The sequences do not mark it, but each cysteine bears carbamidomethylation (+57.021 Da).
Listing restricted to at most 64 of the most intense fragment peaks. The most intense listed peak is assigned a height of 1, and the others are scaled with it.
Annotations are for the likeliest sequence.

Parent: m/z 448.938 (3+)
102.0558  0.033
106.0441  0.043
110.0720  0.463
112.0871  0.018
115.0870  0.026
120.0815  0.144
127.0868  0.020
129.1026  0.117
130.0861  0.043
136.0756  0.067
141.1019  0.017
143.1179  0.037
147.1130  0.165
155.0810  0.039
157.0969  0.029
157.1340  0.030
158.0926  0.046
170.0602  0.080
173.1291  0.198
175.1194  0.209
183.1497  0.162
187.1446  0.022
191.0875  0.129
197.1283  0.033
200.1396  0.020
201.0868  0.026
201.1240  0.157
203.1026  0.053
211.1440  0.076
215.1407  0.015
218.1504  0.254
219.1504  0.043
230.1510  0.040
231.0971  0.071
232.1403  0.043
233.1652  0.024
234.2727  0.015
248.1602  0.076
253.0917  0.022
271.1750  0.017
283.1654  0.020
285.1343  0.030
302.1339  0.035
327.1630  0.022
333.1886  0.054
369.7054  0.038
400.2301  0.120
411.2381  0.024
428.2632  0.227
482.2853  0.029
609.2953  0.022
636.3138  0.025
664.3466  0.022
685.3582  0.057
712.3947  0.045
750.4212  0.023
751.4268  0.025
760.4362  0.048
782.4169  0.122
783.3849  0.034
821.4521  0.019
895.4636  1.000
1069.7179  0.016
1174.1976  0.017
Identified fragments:
* 147.1130 = y1
* 750.4212 = y7
* 821.4521 = y8
* 411.2381 = y8^2
* 201.1240 = b2
* 129.1026 = y1-18
* 130.0861 = y1-17
* 173.1291 = a2
* 110.0720 = imm(H)
Suggested sequence: TVLPIAPQHIAGK 90%
Calculated mass: 1343.7925 Da
Intensity explained: 23%
Bonds covered: 4 of 12
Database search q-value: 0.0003
Organism: Streptomyces rimosus
Precursor neutral mass: 1343.792 Da
Stretches of unproven order: T1-V2, L3-I5, P7-G12

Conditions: organism=Streptomyces rimosus subsp. rimosus. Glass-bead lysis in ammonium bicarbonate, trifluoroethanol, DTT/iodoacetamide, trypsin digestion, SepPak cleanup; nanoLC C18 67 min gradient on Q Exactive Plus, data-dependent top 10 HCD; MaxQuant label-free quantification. Proteolytic enzyme: trypsin. Processing: isotope clusters collapsed and converted to charge 1; other peaks left as measured.